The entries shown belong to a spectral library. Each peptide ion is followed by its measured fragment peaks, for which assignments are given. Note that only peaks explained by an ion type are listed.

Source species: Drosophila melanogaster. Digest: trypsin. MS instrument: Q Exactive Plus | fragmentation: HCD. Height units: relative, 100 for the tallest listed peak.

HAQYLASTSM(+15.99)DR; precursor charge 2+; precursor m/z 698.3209
110.072 61% immonium H;
175.119 15% y1;
181.108 24% a2;
200.103 4% int(AQ);
209.103 100% b2;
319.151 27% b3-H2O;
320.135 3% b3-NH3;
337.162 18% b3;
472.231 5% a4;
500.225 16% b4;
585.316 4% a5;
613.309 13% b5;
625.262 4% y5;
648.297 4% y6-CH4SO;
666.321 87% precursor-CH4SO++;
684.347 8% b6;
689.314 24% precursor-H2O++;
712.293 16% y6;
719.332 8% y7-CH4SO;
783.330 24% y7;
832.418 7% y8-CH4SO;
896.414 21% y8;
995.480 11% y9-CH4SO;
1059.478 24% y9;
1123.537 18% y10-CH4SO;
1170.512 6% y10-NH3;
1187.536 41% y10;
1194.573 9% y11-CH4SO;
1258.573 18% y11
Estimated confidence: 0.99